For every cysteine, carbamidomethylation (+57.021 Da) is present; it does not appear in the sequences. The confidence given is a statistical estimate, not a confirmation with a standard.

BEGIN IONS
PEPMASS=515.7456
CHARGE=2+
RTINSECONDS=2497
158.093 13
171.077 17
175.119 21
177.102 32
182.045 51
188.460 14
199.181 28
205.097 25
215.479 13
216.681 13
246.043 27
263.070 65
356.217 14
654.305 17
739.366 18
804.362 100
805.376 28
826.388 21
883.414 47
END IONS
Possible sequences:
1. FGSYNEVSK, 0.90
Monoisotopic mass: 1029.4767 Da
Cleavages seen: 3 of 8
From protein: Flavin-dependent thymidylate synthase (thyX, O66883)
Species: Aquifex aeolicus
Observed mass: 1029.477 Da
Fragment annotation:
ion	m/z
y6+	739.37
y7+	826.39
y8+	883.41
b2+	205.10
a2+	177.10

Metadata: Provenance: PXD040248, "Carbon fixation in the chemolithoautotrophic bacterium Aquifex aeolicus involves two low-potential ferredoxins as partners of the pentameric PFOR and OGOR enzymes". Derived from Aquifex aeolicus. Experimental condition: strain: VF5; material: cells; medium: SME mineral medium with H2/CO2 and thiosulfate; time: late exponential phase; extract: soluble fraction. Digestion was done with trypsin. Acquisition: HCD on Q Exactive.